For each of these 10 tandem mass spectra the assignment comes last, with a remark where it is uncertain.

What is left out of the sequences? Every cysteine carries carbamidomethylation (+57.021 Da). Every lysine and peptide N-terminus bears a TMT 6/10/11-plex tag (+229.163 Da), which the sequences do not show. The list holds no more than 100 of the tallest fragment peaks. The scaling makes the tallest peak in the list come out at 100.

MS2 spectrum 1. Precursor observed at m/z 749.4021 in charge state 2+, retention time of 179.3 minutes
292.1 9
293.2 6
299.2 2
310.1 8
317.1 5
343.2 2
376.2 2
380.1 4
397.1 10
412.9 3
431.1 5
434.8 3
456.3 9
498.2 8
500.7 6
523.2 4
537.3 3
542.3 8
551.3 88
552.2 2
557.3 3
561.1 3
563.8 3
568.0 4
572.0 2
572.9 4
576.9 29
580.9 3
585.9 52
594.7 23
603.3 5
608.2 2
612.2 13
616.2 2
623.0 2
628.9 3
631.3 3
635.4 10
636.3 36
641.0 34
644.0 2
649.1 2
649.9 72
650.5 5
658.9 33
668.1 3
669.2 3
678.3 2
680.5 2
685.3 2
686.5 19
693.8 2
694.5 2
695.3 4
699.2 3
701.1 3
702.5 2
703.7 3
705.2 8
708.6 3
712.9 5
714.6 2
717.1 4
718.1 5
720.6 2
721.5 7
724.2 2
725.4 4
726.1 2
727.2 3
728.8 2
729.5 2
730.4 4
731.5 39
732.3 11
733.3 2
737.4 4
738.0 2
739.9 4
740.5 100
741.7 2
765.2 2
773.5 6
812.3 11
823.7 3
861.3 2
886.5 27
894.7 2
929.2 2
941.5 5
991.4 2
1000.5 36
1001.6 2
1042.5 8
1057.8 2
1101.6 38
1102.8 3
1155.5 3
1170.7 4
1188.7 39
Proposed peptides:
- IITESLNTSQY (99%)
Mods: only the fixed ones | Elemental formula: C63[13C]4H109N14[15N]O23 | Theoretical neutral mass: 1496.7925 Da | Cleavages seen: 9 of 10
Annotated peaks: 310.1 is y2, 397.1 is y3, 498.2 is y4, 612.2 is y5, 725.4 is y6, 812.3 is y7, 941.5 is y8, 1042.5 is y9, 1155.5 is y10, 343.2 is b1, 456.3 is b2, 557.3 is b3, 686.5 is b4, 773.5 is b5, 886.5 is b6, 1000.5 is b7, 1101.6 is b8, 1188.7 is b9, 292.1 is y2-H2O, 380.1 is y3-NH3, 1170.7 is b9-H2O, 740.5 is p-H2O++, 1001.6 is b7 isotope, 1102.8 is b8 isotope

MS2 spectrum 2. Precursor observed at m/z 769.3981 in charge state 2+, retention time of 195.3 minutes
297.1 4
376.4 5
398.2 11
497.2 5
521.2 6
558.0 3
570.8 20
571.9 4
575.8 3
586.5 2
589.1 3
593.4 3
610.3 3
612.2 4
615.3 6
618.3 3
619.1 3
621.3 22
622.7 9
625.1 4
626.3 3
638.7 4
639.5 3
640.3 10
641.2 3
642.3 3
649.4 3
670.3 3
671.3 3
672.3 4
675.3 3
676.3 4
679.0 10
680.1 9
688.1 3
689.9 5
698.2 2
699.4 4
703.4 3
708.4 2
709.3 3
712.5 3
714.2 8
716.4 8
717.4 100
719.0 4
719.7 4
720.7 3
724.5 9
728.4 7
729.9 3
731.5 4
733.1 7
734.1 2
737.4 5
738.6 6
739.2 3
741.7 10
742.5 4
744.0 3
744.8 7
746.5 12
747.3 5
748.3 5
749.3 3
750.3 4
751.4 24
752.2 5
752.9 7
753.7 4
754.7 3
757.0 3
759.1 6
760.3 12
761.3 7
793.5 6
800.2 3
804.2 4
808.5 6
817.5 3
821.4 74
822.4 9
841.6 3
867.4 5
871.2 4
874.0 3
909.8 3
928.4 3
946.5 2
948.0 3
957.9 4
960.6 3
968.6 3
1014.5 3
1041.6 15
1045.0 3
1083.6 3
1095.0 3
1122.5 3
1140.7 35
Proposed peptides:
- SVDSVPNLVTDY (99%)
Mods: only the fixed ones | Elemental formula: C65[13C]4H109N14[15N]O24 | Theoretical neutral mass: 1536.7874 Da | Cleavages seen: 8 of 11 | Taxon: Rattus norvegicus
Annotated peaks: 297.1 is y2, 398.2 is y3, 497.2 is y4, 610.3 is y5, 724.5 is y6, 821.4 is y7, 1122.5 is y10, 618.3 is b4, 717.4 is b5, 1041.6 is b8, 1140.7 is b9, 699.4 is b5-H2O, 760.3 is p-H2O++, 822.4 is y7 isotope

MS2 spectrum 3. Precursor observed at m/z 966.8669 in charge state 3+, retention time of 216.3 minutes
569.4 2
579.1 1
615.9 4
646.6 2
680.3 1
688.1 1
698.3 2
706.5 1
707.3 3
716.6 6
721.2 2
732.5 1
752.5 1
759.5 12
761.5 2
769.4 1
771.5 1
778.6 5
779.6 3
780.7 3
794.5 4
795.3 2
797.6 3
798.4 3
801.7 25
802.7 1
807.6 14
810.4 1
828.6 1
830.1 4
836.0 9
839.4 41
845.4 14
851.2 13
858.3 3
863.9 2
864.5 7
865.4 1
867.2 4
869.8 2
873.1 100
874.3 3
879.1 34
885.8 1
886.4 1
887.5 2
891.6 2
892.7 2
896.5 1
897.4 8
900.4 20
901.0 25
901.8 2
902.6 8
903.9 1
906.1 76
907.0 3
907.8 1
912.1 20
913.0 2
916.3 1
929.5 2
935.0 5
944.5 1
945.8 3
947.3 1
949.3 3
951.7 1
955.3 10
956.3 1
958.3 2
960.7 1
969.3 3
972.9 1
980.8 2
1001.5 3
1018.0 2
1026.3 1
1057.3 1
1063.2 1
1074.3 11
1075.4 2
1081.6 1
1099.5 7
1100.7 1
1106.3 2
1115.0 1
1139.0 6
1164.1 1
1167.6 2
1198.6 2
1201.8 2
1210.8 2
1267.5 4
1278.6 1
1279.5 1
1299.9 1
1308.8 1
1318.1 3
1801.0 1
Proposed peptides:
- LNSVQSSERPLFLVHPIEGSITVF (90%)
Mods: only the fixed ones | Elemental formula: C130[13C]4H213N32[15N]O38 | Theoretical neutral mass: 2897.5854 Da | Cleavages seen: 11 of 23 | Taxon: Rattus norvegicus
Annotated peaks: 1099.5 is y10, 1198.6 is y11, 858.3 is b6, 615.9 is b9++, 794.5 is b12++, 851.2 is b13++, 901.0 is b14++, 1074.3 is b17++, 1139.0 is b18++, 759.5 is b18+++, 1210.8 is b20++, 807.6 is b20+++, 1267.5 is b21++, 845.4 is b21+++, 1318.1 is b22++, 879.1 is b22+++, 912.1 is b23+++, 891.6 is b14-H2O++, 1201.8 is b20-H2O++, 801.7 is b20-H2O+++, 839.4 is b21-H2O+++, 873.1 is b22-H2O+++, 906.1 is b23-H2O+++

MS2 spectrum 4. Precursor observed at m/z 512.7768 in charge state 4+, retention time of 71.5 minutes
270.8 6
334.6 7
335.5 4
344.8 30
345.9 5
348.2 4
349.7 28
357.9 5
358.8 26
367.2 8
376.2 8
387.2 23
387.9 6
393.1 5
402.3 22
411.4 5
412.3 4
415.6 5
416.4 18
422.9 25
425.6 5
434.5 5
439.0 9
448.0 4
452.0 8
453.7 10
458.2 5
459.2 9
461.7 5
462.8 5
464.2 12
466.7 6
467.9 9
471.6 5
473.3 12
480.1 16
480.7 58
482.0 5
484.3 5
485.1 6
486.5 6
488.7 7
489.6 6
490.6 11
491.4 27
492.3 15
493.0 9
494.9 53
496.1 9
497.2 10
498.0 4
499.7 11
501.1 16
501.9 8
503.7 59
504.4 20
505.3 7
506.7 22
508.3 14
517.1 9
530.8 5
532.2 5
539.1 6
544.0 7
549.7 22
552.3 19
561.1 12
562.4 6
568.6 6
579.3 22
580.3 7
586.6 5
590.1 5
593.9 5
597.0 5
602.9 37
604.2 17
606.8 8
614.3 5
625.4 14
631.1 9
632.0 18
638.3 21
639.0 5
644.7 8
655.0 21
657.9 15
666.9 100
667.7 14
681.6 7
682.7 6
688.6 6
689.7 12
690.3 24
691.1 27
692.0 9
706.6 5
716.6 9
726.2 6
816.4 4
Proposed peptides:
- YVSHGATGKGN(+0.98)DQVR (85%)
Mods: deamidation on N11 | Elemental formula: C82[13C]8H144N24[15N]2O28 | Theoretical neutral mass: 2047.0852 Da | Cleavages seen: 7 of 14 | Taxon: Rattus norvegicus
Annotated peaks: 402.3 is y3, 517.1 is y4, 552.3 is y8++, 602.9 is y9++, 638.3 is y10++, 666.9 is y11++, 579.3 is b3, 358.8 is b4++, 422.9 is b6++, 473.3 is b7++ or b10+++, 580.3 is b3 isotope

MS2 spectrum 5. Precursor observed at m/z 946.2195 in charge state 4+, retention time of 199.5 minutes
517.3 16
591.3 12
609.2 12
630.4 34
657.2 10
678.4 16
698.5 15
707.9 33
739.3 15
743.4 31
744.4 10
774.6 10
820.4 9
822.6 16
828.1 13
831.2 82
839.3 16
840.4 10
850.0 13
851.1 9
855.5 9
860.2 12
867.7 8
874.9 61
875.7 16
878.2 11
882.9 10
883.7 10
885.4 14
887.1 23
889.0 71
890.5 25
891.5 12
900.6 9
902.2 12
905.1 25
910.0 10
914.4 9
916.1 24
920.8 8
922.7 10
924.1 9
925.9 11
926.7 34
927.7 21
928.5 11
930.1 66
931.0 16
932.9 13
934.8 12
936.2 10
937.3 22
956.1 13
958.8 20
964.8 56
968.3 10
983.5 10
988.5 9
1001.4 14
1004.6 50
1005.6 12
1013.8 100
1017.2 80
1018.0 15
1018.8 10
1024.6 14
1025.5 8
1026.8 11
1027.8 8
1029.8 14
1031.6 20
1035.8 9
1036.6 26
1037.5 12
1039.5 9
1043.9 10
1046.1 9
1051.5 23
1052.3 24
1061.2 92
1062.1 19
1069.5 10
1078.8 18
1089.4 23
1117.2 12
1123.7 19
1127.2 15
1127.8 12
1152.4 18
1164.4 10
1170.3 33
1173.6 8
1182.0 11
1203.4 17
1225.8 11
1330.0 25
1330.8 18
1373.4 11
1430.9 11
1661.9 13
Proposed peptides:
- M(+15.99)TIAGTTDSPTDVTHHPIPSEDDINFILNEVR via the M+1 peak (85%)
- M(+15.99)TIAGTTDSPTDVTHHPIPSEDDIN(+0.98)FILNEVR (15%)
Deamidation and a 13C precursor both add about 1 Da.
Mods: oxidation on M1 | Elemental formula: C160[13C]4H259N42[15N]O57S | Theoretical neutral mass: 3779.8515 Da | Cleavages seen: 13 of 31 | Taxon: Rattus norvegicus
Annotated peaks (best match): 517.3 is y4, 630.4 is y5, 743.4 is y6, 890.5 is y7, 831.2 is y14++, 936.2 is y16++, 1330.0 is y23++, 1373.4 is y24++, 1430.9 is y25++, 591.3 is b3, 1036.6 is b8, 956.1 is b16++, 1061.2 is b18++, 707.9 is b18+++, 889.0 is b23+++, 926.7 is b24+++, 964.8 is b25+++, 1013.8 is b26+++, 1170.3 is b30+++, 1123.7 is b9 or y19++, 744.4 is y6 isotope, 891.5 is y7 isotope, 1037.5 is b8 isotope

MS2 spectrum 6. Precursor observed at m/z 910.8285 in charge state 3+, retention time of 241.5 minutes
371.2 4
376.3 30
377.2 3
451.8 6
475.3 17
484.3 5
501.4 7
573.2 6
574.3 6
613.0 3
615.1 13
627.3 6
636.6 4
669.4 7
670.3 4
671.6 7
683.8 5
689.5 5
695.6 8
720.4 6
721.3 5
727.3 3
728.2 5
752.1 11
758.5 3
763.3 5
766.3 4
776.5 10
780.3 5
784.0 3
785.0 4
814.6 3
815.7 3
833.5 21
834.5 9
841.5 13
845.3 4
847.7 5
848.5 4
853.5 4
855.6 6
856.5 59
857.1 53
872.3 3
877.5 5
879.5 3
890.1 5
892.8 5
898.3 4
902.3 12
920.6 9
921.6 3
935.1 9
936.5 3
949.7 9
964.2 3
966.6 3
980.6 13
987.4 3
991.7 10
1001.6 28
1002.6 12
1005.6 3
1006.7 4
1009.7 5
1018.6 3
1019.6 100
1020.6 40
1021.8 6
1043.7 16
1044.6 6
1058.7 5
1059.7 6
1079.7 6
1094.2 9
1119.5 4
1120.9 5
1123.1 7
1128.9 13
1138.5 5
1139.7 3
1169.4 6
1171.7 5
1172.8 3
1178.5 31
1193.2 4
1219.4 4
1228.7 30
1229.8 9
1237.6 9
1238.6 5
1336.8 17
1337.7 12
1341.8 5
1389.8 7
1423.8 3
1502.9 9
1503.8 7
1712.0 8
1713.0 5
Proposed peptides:
- EDVFLSVPCILGQN(-17.03)GISDVVK (70%)
Annotated peaks: 376.3 is y1, 475.3 is y2, 574.3 is y3, 689.5 is y4, 776.5 is y5, 1043.7 is y8, 1171.7 is y9, 1228.7 is y10, 615.1 is y10++, 1341.8 is y11, 728.2 is y12++, 1712.0 is y14, 856.5 is y14++, 949.7 is y16++, 573.2 is b3, 720.4 is b4, 833.5 is b5, 920.6 is b6, 1019.6 is b7, 1389.8 is b10, 1502.9 is b11, 752.1 is b11++, 1128.9 is b19++, 1178.5 is b20++, 758.5 is y5-H2O, 1001.6 is b7-H2O, 377.2 is y1 isotope, 834.5 is b5 isotope, 1002.6 is b7-H2O isotope, 1020.6 is b7 isotope, 1044.6 is y8 isotope, 1172.8 is y9 isotope, 1229.8 is y10 isotope, 1503.8 is b11 isotope, 1713.0 is y14 isotope

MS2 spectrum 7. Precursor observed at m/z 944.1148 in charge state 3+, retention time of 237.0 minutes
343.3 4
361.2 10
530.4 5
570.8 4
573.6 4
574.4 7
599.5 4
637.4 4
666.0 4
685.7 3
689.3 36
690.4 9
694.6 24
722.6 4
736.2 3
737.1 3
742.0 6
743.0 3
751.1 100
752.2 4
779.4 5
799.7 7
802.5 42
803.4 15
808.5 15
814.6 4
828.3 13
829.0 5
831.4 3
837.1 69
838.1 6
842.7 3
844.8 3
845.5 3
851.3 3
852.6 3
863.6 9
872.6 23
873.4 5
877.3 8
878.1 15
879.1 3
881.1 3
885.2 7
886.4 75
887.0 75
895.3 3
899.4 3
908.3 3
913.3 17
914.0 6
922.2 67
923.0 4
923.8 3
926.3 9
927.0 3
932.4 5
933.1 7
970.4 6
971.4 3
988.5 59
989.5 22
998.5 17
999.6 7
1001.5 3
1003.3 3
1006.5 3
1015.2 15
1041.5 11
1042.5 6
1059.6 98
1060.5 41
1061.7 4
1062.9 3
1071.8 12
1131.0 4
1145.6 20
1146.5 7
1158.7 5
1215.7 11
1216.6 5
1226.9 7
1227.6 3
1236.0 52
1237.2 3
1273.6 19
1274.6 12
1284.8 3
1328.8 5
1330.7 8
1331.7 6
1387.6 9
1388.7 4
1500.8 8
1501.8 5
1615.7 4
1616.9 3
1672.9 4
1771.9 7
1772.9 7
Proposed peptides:
- IYDDDFFQNLDGVAN(+0.98)ALDNVDAR (98%)
Mods: deamidation on N15 | Elemental formula: C121[13C]4H185N30[15N]O44 | Theoretical neutral mass: 2829.3296 Da | Cleavages seen: 15 of 22 | Taxon: Rattus norvegicus
Annotated peaks: 361.2 is y3, 574.4 is y5, 689.3 is y6, 802.5 is y7, 988.5 is y9, 1059.6 is y10, 1158.7 is y11, 1215.7 is y12, 1330.7 is y13, 666.0 is y13++, 722.6 is y14++, 779.4 is y15++, 851.3 is b5, 998.5 is b6, 1145.6 is b7, 1273.6 is b8, 1387.6 is b9, 694.6 is b9++, 1500.8 is b10, 751.1 is b10++, 1615.7 is b11, 808.5 is b11++, 1672.9 is b12, 837.1 is b12++, 1771.9 is b13, 886.4 is b13++, 922.2 is b14++, 1015.2 is b16++, 1071.8 is b17++, 1236.0 is b20++, 1328.8 is b22++, 1041.5 is y10-H2O, 690.4 is y6 isotope, 803.4 is y7 isotope, 989.5 is y9 isotope, 999.6 is b6 isotope, 1060.5 is y10 isotope, 1146.5 is b7 isotope, 1216.6 is y12 isotope, 1274.6 is b8 isotope, 1331.7 is y13 isotope, 1388.7 is b9 isotope, 1501.8 is b10 isotope, 1616.9 is b11 isotope, 1772.9 is b13 isotope

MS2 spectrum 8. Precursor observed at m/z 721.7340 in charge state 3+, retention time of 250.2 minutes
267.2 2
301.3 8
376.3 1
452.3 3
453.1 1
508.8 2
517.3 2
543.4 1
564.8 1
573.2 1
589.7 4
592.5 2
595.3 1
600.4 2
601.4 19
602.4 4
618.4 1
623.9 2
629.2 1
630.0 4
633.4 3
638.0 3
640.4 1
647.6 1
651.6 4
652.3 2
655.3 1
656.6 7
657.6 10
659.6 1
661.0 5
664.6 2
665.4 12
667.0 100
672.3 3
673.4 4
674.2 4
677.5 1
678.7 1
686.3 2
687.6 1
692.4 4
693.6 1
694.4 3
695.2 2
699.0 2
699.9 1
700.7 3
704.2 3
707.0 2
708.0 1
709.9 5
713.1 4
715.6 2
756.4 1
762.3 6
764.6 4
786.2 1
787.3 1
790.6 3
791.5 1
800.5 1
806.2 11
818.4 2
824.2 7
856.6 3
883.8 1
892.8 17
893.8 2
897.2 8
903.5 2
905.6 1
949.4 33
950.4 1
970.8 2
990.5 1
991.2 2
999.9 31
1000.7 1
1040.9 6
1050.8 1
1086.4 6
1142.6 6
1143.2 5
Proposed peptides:
- AATFGLILDDVSLTHLTF (99%)
Mods: only the fixed ones | Elemental formula: C98[13C]4H160N21[15N]O29 | Theoretical neutral mass: 2162.1826 Da | Cleavages seen: 8 of 17
Annotated peaks: 267.2 is y2, 818.4 is y7, 301.3 is b1, 790.6 is b6, 623.9 is b10++, 673.4 is b11++, 824.2 is b14++, 892.8 is b15++, 949.4 is b16++, 999.9 is b17++, 601.4 is y5-NH3, 764.6 is b13-H2O++, 791.5 is b6 isotope

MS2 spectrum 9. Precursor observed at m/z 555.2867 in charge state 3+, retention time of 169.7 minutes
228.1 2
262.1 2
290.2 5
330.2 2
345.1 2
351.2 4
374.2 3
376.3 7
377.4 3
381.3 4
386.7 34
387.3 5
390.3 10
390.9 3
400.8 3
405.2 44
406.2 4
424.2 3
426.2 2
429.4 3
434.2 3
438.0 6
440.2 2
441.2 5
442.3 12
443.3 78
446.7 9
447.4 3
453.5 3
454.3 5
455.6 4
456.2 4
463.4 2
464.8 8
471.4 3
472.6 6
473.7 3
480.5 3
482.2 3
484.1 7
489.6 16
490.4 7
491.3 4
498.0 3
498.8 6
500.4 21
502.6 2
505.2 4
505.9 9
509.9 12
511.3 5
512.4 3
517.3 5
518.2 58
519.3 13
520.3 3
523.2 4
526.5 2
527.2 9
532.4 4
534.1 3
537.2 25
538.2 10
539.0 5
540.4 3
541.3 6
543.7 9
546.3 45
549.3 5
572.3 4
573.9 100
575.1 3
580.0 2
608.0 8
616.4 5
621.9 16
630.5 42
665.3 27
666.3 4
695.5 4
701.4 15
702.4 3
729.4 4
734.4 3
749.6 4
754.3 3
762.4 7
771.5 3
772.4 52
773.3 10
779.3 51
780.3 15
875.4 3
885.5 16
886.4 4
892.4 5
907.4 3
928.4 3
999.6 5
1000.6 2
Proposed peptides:
- NVEEAINFIN(+0.98)DR (95%)
Mods: deamidation on N10 | Elemental formula: C69[13C]4H115N18[15N]O25 | Theoretical neutral mass: 1662.8416 Da | Cleavages seen: 8 of 11 | Taxon: Rattus norvegicus
Annotated peaks: 290.2 is y2, 405.2 is y3, 518.2 is y4, 665.3 is y5, 779.3 is y6, 390.3 is y6++, 892.4 is y7, 446.7 is y7++, 572.3 is b3, 701.4 is b4, 772.4 is b5, 386.7 is b5++, 885.5 is b6, 999.6 is b7, 500.4 is b7++, 573.9 is b8++, 630.5 is b9++, 443.3 is b6++ or b2, 406.2 is y3 isotope, 519.3 is y4 isotope, 666.3 is y5 isotope, 702.4 is b4 isotope, 773.3 is b5 isotope, 780.3 is y6 isotope, 886.4 is b6 isotope, 1000.6 is b7 isotope

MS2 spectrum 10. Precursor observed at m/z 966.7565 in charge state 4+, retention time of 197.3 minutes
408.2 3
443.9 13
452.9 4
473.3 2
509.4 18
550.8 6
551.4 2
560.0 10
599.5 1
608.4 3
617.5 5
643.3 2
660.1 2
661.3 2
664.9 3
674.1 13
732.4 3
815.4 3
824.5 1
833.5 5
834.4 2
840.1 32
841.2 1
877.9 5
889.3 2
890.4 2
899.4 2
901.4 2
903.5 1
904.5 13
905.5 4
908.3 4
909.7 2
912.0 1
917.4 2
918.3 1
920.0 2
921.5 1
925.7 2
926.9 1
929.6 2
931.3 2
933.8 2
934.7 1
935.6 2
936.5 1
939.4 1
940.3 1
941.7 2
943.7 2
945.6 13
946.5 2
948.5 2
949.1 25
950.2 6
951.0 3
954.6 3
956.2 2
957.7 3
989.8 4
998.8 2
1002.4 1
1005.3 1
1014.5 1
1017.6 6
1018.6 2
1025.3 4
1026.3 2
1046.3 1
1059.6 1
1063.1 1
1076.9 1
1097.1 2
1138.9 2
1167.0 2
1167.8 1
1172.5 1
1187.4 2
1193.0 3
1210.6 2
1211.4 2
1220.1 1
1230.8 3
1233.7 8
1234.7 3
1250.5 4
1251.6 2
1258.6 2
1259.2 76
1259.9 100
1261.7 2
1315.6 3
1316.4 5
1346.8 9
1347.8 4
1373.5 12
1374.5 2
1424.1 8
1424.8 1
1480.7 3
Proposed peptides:
- SGVSTATAITDIPSGNLAGSGEAGKLEEVM(+15.99)QELR via the M+1 peak (98%)
Mods: oxidation on M30 | Elemental formula: C157[13C]8H278N42[15N]2O59S | Theoretical neutral mass: 3862.0036 Da | Cleavages seen: 9 of 33 | Taxon: Rattus norvegicus
Annotated peaks: 1025.3 is y17++, 1259.2 is y22++, 840.1 is y22+++, 1315.6 is y23++, 1373.5 is y24++, 1424.1 is y25++, 473.3 is b3, 732.4 is b6, 833.5 is b7, 904.5 is b8, 1017.6 is b9, 509.4 is b9++, 560.0 is b10++, 1233.7 is b11, 1346.8 is b12, 674.1 is b12++, 908.3 is b17++, 815.4 is b7-H2O, 834.4 is b7 isotope, 905.5 is b8 isotope, 1018.6 is b9 isotope, 1234.7 is b11 isotope, 1347.8 is b12 isotope

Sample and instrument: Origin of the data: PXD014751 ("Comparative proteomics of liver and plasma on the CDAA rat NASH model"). The origin of the sample is Rattus norvegicus. Experimental condition: strain: Han Wistar (RjHan:WI); time: 12 weeks on diet; diet: CDAA and CSAA animals mixed in one TMT plex. Proteins were cut into peptides with trypsin. Mass spectrometer: Orbitrap Fusion Lumos. Fragmentation method: CID. Fragment tolerance: 0.5 m/z.